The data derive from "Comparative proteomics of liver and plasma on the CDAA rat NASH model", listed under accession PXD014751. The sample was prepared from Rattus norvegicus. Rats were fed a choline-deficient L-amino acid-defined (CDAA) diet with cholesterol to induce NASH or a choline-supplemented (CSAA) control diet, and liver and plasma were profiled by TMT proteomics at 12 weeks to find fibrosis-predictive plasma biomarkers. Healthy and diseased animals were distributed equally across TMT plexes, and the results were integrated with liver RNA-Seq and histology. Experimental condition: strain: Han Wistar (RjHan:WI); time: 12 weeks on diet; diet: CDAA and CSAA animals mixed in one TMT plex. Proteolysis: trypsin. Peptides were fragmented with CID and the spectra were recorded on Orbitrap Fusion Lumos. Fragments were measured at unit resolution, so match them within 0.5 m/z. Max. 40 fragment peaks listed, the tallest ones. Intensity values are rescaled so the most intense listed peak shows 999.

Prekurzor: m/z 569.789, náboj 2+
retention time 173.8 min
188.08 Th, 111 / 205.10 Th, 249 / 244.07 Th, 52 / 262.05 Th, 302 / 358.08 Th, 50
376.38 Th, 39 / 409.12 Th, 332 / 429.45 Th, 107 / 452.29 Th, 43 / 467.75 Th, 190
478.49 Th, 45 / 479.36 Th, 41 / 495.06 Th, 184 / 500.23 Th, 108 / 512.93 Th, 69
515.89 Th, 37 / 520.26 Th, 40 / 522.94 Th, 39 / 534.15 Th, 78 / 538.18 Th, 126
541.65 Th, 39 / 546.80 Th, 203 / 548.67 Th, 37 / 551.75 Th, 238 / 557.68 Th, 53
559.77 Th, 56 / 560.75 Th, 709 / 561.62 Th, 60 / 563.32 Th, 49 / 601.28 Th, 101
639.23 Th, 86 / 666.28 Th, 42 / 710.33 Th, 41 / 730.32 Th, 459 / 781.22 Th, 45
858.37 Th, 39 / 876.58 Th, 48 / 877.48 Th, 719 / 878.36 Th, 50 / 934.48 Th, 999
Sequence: [+229.1629]-QAATEFGW
Reliability: 0.99
Modified residues: a TMT 6/10/11-plex tag on the N-terminus
Neutral mass: 1137.563 Da
Order not shown by the fragments: none
Matched peaks: [(934.48, "b(7)"), (877.48, "b(6)"), (560.75, "precursor-H2O 2+"), (730.32, "b(5)"), (409.12, "y(3)"), (262.05, "y(2)"), (205.10, "y(1)"), (538.18, "y(4)"), (500.23, "b(3)"), (601.28, "b(4)"), (639.23, "y(5)"), (244.07, "y(2)-H2O"), (878.36, "b(6) isotope"), (358.08, "b(1)"), (781.22, "y(7)"), (710.33, "y(6)"), (520.26, "y(4)-H2O")]